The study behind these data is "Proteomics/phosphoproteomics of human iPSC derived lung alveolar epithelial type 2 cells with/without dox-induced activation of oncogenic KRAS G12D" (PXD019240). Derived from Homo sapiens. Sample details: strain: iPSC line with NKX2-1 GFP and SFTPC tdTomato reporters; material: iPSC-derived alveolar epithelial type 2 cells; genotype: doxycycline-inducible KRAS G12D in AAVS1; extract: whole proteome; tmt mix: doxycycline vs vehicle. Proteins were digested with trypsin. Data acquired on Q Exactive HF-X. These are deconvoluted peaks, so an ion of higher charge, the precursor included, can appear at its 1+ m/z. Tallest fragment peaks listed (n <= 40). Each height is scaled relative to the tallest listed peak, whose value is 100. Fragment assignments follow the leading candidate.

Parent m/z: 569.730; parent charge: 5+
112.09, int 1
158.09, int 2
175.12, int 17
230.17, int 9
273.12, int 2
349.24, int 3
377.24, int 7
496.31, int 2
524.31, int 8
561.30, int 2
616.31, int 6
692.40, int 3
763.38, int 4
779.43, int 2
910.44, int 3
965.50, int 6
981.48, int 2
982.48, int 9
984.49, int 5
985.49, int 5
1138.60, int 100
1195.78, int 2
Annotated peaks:
mz,ion
175.12,y(1) +R
1195.78,y(9)
158.09,y(1)-NH3
112.09,imm(R-NH3)
230.17,whole tag
First choice: [+229.1629]-WTGETNDK[+229.1629]STAPIAK[+229.1629]PLATR (confidence 0.60); something unlisted (confidence 0.40)
Neutral mass: 2843.614 Da